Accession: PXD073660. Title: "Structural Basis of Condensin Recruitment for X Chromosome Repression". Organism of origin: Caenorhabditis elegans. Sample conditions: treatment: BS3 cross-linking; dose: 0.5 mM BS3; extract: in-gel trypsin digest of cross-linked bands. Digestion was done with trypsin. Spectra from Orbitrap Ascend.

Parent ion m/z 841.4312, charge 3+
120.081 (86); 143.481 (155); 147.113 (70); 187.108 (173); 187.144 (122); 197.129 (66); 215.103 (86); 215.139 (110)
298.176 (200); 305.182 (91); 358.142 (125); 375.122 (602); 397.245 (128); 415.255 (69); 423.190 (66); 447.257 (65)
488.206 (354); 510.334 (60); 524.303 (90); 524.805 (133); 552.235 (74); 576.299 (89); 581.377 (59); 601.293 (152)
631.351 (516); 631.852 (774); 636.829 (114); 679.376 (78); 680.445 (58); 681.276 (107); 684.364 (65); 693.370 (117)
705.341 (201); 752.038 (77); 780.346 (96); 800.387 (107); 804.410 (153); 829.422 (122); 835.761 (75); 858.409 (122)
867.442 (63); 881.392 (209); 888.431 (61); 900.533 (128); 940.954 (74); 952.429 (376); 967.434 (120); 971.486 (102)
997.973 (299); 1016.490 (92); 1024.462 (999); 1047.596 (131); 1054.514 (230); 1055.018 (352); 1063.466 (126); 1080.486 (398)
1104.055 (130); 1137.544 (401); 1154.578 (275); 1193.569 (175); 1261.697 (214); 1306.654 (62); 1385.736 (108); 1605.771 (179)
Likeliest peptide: ITTVLNM(ox)KPEEILGM(diox)VEEAAGTK
Probability: 90%
Modifications: oxidation on M7 and dioxidation on M15
Molecular formula: C107H184N26O39S2
Error: +2.5 ppm
Share of listed intensity explained: 44%
Bond coverage: 17 of 22
Protein's organism: Caenorhabditis elegans
Precursor neutral mass: 2521.272 Da
Interpreted peaks:
m/z 147.11: y1+
m/z 187.14: a2+
m/z 197.13: b2-H2O+
m/z 215.14: b2+
m/z 298.18: b3-H2O+
m/z 305.18: y3+
m/z 397.25: b4-H2O+
m/z 415.26: b4+
m/z 447.26: y5+
m/z 510.33: b5-H2O+
m/z 576.30: y6+
m/z 636.83: b11++
m/z 684.36: b12-H2O++
m/z 693.37: b12++
m/z 705.34: y7+
m/z 804.41: y8+
m/z 835.76: prec-NH3+++
m/z 867.44: y16++
m/z 940.95: y17++
m/z 967.43: y9+
m/z 997.97: y18++
m/z 1024.46: y10+
m/z 1054.51: y19++
m/z 1055.02: y19++ M+1
m/z 1104.06: y20++
m/z 1137.54: y11+
m/z 1154.58: y21++
m/z 1385.74: b12+
m/z 1605.77: y15+